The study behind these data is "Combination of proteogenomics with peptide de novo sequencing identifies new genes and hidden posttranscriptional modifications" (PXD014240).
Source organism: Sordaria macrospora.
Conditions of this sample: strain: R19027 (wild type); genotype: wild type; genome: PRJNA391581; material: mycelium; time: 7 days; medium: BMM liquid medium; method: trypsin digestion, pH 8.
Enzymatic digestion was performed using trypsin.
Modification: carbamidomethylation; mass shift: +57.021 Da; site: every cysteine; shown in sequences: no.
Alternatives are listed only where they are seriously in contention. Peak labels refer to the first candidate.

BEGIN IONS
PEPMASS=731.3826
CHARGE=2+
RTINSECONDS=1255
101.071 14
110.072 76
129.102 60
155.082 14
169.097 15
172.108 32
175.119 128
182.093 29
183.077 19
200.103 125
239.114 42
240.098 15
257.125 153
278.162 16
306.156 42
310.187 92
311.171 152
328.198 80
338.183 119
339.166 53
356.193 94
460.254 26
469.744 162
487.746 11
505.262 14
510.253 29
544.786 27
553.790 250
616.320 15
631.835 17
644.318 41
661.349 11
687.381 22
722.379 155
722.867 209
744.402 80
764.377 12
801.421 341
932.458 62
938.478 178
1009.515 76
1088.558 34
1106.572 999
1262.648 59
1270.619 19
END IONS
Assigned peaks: y12 (1106.572) | y9 (801.421) | y12^2+ (553.790) | parent-NH3^2+ (722.867) | y10 (938.478) | y10^2+ (469.744) | parent-H2O^2+ (722.379) | b3 (257.125) | y1 (175.119) | b2 (200.103) | b4-H2O (338.183) | b4 (356.193) | a4 (328.198) | y8 (744.402) | imm H (110.072) | y11 (1009.515) | y14 (1262.648) | b4-NH3 (339.166) | internal PAH (306.156) | b3-H2O (239.114) | y12-H2O (1088.558) | a2 (172.108) | b2-H2O (182.093) | y12-H2O^2+ (544.786) | y4 (460.254) | y7 (687.381) | b2-NH3 (183.077) | b15-NH3 (1270.619) | y14^2+ (631.835) | internal PA (169.097) | b3-NH3 (240.098) | a1 (101.071) | y11^2+ (505.262) | b7 (661.349)
Proposed sequence: QAGVPAHGGGGIGLDR
Estimated probability: 0.99
Mods: none
Molecular formula: C61H100N22O20
Monoisotopic mass: 1460.7484 Da
Precursor error: +1.5 ppm
Explained intensity: 88%
Source protein: Aspartate--tRNA ligase, cytoplasmic (SMACR_00193, A0A8S9A0Y6)
Position in protein: 547-562
Precursor neutral mass: 1460.751 Da
Order not fixed by the main ion series: Q1-A2, G10-I12, G13-D15